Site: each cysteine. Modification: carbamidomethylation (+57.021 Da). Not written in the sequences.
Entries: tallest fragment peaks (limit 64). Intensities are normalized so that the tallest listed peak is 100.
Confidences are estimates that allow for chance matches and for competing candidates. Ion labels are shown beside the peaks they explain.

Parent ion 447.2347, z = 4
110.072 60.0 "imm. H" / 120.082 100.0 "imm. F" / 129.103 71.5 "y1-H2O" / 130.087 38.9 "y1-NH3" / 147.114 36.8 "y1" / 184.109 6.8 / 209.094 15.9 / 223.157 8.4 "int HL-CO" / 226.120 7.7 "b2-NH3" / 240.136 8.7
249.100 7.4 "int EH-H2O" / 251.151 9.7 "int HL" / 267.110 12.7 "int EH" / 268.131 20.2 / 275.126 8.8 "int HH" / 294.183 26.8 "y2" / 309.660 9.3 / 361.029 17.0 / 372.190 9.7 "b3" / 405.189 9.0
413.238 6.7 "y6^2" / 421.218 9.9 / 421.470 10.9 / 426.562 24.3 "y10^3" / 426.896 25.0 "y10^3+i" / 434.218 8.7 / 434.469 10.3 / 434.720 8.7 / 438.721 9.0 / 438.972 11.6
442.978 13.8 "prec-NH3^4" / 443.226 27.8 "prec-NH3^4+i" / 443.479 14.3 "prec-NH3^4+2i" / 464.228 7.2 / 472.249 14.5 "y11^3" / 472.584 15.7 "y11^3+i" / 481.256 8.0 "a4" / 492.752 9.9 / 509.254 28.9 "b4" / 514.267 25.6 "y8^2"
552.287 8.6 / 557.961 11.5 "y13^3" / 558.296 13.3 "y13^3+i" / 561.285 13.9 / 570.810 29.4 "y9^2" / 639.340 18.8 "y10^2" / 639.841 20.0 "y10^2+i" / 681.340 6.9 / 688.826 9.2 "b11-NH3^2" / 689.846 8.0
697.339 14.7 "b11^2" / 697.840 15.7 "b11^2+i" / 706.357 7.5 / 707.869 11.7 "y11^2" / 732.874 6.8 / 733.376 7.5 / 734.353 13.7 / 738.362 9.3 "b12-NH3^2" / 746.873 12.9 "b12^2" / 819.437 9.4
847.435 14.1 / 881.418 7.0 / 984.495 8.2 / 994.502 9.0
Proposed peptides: {"NKEHHLSDREFVFK": "firm"}
Molecular formula: C80H120N24O23 | Calculated mass: 1784.8958 Da | Precursor mass error: +7.8 ppm | Backbone bonds with an ion: 9 of 13 | Measured neutral mass: 1784.910 Da | Residues the ladder does not order: K2-E3, S7-D8, R9-F11

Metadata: The analysed material came from Homo sapiens. The proteins had been digested by trypsin. The spectra were recorded with HCD fragmentation.